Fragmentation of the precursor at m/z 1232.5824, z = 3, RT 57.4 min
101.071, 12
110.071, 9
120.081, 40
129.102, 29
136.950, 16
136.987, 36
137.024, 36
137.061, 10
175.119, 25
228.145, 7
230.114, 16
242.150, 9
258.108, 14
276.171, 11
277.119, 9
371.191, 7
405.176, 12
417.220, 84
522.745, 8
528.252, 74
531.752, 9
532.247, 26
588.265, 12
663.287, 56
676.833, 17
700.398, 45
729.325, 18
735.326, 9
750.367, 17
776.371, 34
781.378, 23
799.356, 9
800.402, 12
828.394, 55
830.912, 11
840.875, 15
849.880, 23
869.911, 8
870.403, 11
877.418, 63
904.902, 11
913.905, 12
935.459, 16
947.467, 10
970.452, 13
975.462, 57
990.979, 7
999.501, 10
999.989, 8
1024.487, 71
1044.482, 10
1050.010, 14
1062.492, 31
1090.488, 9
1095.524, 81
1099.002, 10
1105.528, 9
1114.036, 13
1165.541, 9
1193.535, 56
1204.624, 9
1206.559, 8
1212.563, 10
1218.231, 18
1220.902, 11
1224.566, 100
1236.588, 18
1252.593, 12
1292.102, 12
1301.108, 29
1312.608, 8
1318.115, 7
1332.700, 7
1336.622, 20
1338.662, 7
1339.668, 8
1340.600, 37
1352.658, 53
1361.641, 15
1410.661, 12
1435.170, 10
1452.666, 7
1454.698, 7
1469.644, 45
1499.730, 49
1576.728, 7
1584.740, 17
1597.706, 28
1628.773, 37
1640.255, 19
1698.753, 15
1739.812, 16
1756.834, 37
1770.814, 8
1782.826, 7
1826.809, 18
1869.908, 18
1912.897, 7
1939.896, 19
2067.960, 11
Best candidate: RAGGAN(+0.98)SNVFSMFEQTQIQEFKEAFTIMDQNR
Confidence: 0.95
Competing matches: none close
Modified residues: deamidation on N6
Molecular formula: C159H243N45O53S2
Share of listed intensity explained: 81%
Bond coverage: 25 of 31
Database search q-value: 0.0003
Source protein: Myosin regulatory light chain 2, ventricular/cardiac muscle isoform (MYL2, P10916)
Species: Homo sapiens
Residues the ladder does not order: R1-A2, G3-N6, S7-N8, Q30-N31
Annotation: 101.071 is immonium Q, 120.081 is immonium F, 175.119 is y1, 228.145 is b2, 230.114 is int QT, 242.150 is int QI, 258.108 is int EQ, 276.171 is int FK, 277.119 is int FE, 371.191 is int IQE, 405.176 is int FEQ, 417.220 is y3, 522.745 is b11-H2O 2+, 528.252 is b6, 531.752 is b11 2+, 532.247 is y4, 588.265 is b12-H2O 2+, 663.287 is y5, 676.833 is y11 2+, 729.325 is b8, 735.326 is b14 2+, 750.367 is y12 2+, 776.371 is y6, 799.356 is b15 2+, 800.402 is a9, 828.394 is b9, 840.875 is b16-H2O 2+, 849.880 is b16 2+, 869.911 is y14-H2O 2+, 870.403 is y14-NH3 2+, 877.418 is y7, 904.902 is b17-H2O 2+, 913.905 is b17 2+, 935.459 is y15 2+, 947.467 is a10, 970.452 is b18 2+, 975.462 is b10, 990.979 is y16-NH3 2+, 1024.487 is y8, 1044.482 is b11-H2O, 1050.010 is y17 2+, 1062.492 is b11, 1090.488 is b20-NH3 2+, 1095.524 is y9, 1099.002 is b20 2+, 1105.528 is y18-NH3 2+, 1114.036 is y18 2+, 1165.541 is a12, 1193.535 is b12, 1206.559 is y10-H2O, 1224.566 is y10, 1236.588 is b22 2+, 1292.102 is b23-H2O 2+, 1301.108 is b23 2+, 1312.608 is a13, 1336.622 is b24 2+, 1340.600 is b13, 1352.658 is y11, 1469.644 is b14, 1499.730 is y12, 1584.740 is y26 2+, 1597.706 is b15, 1628.773 is y13, 1640.255 is b29 2+, 1698.753 is b16, 1739.812 is y14-NH3, 1756.834 is y14, 1826.809 is b17, 1869.908 is y15, 1939.896 is b18, 2067.960 is b19

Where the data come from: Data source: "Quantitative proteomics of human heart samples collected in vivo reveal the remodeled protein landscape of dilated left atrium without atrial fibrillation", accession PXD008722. The material is from Homo sapiens. Sample conditions: material: right atrium biopsy; clinical group: mitral valve regurgitation; fraction: 5. Enzyme used for proteolysis: trypsin. Mass spectrometer: Q Exactive. Fragmentation method: HCD.